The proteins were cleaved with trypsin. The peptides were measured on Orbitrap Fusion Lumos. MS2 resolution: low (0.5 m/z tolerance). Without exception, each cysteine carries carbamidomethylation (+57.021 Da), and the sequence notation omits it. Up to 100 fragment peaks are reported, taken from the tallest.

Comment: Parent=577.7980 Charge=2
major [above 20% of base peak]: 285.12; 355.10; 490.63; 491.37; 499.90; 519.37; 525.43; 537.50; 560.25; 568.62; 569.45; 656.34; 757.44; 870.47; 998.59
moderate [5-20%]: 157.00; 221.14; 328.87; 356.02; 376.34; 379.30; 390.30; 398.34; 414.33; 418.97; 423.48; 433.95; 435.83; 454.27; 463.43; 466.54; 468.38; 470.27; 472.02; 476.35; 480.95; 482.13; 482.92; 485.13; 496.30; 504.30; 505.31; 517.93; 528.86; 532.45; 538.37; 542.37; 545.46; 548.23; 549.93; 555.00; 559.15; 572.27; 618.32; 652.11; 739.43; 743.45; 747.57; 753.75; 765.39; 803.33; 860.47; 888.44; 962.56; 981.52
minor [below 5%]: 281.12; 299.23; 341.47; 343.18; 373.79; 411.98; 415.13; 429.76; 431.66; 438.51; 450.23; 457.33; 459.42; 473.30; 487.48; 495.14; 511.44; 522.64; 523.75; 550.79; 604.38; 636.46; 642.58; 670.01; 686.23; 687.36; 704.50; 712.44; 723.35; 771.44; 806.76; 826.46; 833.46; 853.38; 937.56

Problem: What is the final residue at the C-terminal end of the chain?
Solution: Arginine [R].

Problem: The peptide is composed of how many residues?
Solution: It contains 10 residues.

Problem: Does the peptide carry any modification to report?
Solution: Negative.

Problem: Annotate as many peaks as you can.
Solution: 390.30 y3, 519.37 y4, 656.34 y5, 757.44 y6, 379.30 y6++, 870.47 y7, 435.83 y7++, 998.59 y8, 499.90 y8++, 285.12 b3, 398.34 b4, 636.46 b6, 765.39 b7, 739.43 y6-H2O, 981.52 y8-NH3, 618.32 b6-H2O, 962.56 b9-H2O, 568.62 p-H2O++

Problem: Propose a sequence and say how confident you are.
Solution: GVQLTHENTR
Certainty: 0.99

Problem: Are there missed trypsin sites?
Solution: No site was missed.

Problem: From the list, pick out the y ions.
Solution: y3, y4, y5, y6, y7 and y8.

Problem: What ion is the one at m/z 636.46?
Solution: Identity of m/z 636.46: b6 - the first 6 residues (GVQLTH), charge 1+.

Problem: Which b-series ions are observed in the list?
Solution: b3, b4, b6 and b7.